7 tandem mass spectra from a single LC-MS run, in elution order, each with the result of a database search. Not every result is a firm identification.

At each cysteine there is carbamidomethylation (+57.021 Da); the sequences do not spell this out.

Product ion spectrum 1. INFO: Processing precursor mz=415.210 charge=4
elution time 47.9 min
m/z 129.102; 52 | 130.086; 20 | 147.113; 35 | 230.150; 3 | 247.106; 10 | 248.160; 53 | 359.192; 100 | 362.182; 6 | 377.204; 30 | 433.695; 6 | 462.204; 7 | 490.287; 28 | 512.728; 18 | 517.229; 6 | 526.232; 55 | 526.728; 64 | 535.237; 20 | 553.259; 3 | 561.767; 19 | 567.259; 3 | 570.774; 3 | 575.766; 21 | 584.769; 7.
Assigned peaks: y1 147.113 | y2 248.160 | y3 377.204 | y4 490.287 | b9^2+ 535.237 | b10^2+ 584.769 | y1-H2O 129.102 | y1-NH3 130.086 | y2-H2O 230.150 | y3-H2O 359.192 | b7-NH3^2+ 433.695 | b8-NH3^2+ 462.204 | b9-H2O^2+ 526.232 | b9-NH3^2+ 526.728 | b10-H2O^2+ 575.766
Candidate peptides:
1. QYKNPHN[Deamidated]GEVIETK - 0.65
2. QYKN[Deamidated]PHNGEVIETK - 0.15
3. Q[Deamidated]YKNPHNGEVIETK - 0.05
Precursor neutral mass: 1656.811 Da

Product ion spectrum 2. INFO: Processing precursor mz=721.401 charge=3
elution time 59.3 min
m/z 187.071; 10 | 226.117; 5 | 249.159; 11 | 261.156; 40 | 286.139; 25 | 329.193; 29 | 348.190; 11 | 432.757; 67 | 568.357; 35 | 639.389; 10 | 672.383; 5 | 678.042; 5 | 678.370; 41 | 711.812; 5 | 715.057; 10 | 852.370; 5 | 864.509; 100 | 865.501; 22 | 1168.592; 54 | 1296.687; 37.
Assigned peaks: y5 568.357 | y6 639.389 | y8 864.509 | y8^2+ 432.757 | b2 187.071 | b3 286.139 | b11 1168.592 | b12 1296.687 | p-NH3^3+ 715.057 | int PQ 226.117
Candidate peptides:
1. GEVIGGRQEELKPQAPAPRK as its M+2 isotope - 0.90
Modifications: none; Theoretical neutral mass: 2159.1811 Da; Explained intensity: 67%; Protein: Small ribosomal subunit protein uS3 (rpsC, Q88QM9); Position in protein: 205-224; Taxon: Pseudomonas putida; Precursor neutral mass: 2161.181 Da (M+2 peak)

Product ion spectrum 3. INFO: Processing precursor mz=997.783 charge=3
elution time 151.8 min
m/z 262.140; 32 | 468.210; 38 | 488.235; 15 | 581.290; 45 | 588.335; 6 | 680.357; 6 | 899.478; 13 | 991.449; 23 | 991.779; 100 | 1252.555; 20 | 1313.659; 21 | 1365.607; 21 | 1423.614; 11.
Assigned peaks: y2 262.140 | y4 488.235 | p-H2O^3+ 991.449 | p-NH3^3+ 991.779
Candidate peptides:
1. QMLQEMGREPTPEELGERMEMPEDK as its M+1 isotope - 0.55
2. anything else - 0.45
Precursor neutral mass: 2990.327 Da (M+1 peak)

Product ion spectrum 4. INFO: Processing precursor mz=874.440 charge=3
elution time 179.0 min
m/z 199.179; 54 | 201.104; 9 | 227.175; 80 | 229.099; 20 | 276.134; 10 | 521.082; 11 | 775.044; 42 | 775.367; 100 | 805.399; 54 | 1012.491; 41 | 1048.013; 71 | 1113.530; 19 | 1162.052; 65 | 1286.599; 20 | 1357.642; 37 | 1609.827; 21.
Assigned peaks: y13 1609.827 | y13^2+ 805.399 | y17^2+ 1012.491 | y18^2+ 1048.013 | y19^2+ 1113.530 | y20^2+ 1162.052 | y20^3+ 775.044 | b2 227.175 | y6-NH3 775.367 | a2 199.179 | int PM-CO 201.104 | int PM 229.099
Candidate peptides:
1. LLAPMAGDLEPEQYKTAFDQVQR as its M+1 isotope - 0.90
Modifications: none; Theoretical neutral mass: 2619.3003 Da; Explained intensity: 88%; Protein: aminodeoxychorismate synthase (pabB, Q88KG1); Position in protein: 171-193; Taxon: Pseudomonas putida; Precursor neutral mass: 2620.298 Da (M+1 peak)

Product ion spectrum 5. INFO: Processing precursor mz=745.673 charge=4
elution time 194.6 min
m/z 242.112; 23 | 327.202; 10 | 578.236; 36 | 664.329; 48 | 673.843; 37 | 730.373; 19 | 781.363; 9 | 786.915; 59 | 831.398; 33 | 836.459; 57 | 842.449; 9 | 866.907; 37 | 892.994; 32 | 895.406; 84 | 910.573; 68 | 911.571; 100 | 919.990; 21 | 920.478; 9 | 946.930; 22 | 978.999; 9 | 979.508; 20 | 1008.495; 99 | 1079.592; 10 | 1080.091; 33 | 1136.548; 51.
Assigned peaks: y13^2+ 730.373 | y14^2+ 786.915 | y15^2+ 836.459 | y16^2+ 892.994 | y19^2+ 1079.592 | y19^2+ M+1 1080.091
Candidate peptides:
1. EHTLLKVPYLLVIGDREVETQTVAVR as its M+1 isotope - 0.60
2. anything else - 0.40
Precursor neutral mass: 2978.663 Da (M+1 peak)

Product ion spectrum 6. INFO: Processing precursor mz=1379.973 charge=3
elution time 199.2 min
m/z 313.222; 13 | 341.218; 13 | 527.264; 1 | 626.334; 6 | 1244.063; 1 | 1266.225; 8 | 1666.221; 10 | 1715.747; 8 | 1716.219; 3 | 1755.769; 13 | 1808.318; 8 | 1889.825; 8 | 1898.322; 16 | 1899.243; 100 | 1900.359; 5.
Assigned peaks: y33^2+ 1755.769 | y36^2+ 1898.322 | b4 341.218 | b7 626.334 | b18 1715.747 | y36-NH3^2+ 1889.825 | a4 313.222
Candidate peptides:
1. GLAVPGMPMGSPGMEMGDHKDAYQVIGVTQDGQDTVVANY as its M+2 isotope - 0.60
2. anything else - 0.40
Precursor neutral mass: 4136.897 Da (M+2 peak)

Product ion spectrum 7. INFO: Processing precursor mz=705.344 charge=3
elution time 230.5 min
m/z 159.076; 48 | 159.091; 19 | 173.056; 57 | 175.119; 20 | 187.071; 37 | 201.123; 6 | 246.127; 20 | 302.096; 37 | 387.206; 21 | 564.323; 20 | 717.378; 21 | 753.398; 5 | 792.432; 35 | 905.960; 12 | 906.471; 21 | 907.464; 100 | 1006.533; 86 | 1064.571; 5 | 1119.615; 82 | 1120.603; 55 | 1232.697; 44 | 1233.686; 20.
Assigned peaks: y1 175.119 | y4 564.323 | y6 792.432 | y7 907.464 | y8 1006.533 | y9 1119.615 | y10 1232.697 | y15^2+ 905.960 | b2 173.056 | b3 302.096 | int GE-CO 159.076 | int GE 187.071 | int CLL 387.206
Candidate peptides:
1. DGESSMCLLLVDIDNFKR as its M+2 isotope - 0.75
2. DGESAM[Oxidation]CLLLVDIDNFKR as its M+2 isotope - 0.25
Precursor neutral mass: 2113.010 Da (M+2 peak)

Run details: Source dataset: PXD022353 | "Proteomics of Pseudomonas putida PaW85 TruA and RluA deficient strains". organism=Pseudomonas putida KT2440. The protease used was trypsin. The peptides were measured on LTQ Orbitrap XL.